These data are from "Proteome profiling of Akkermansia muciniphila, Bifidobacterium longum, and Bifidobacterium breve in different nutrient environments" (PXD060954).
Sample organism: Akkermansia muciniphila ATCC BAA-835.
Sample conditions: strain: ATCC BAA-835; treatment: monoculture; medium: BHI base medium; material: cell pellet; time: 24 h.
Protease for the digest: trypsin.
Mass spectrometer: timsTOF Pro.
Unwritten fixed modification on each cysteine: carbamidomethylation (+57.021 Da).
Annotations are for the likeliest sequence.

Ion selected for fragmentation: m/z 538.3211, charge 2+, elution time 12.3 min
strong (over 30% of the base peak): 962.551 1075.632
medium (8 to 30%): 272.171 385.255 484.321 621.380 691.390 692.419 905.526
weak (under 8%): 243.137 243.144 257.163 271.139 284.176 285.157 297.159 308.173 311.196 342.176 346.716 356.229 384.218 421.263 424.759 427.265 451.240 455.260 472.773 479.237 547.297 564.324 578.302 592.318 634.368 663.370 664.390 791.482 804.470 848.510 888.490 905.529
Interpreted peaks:
m/z 272.17: y2+
m/z 385.26: y3+
m/z 484.32: y4+
m/z 621.38: y5+
m/z 311.20: y5++
m/z 692.42: y6+
m/z 346.72: y6++
m/z 791.48: y7+
m/z 848.51: y8+
m/z 424.76: y8++
m/z 905.53: y9+
m/z 962.55: y10+
m/z 285.16: b4+
m/z 384.22: b5+
m/z 455.26: b6+
m/z 592.32: b7+
m/z 691.39: b8+
m/z 804.47: b9+
m/z 356.23: a5+
m/z 427.27: a6+
m/z 564.32: a7+
m/z 1075.63: p+
m/z 271.14: internal GGGV
m/z 308.17: internal VAH
Sequences that fit:
#1 LGGGVAHVIPR, probability 99%
Modifications: none | Formula: C48H82N16O12 | Theoretical neutral mass: 1074.6298 Da | Error: -2.0 ppm | Cleavages seen: 9 of 10 | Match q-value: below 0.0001 | Organism: Akkermansia muciniphila | Neutral mass: 1074.628 Da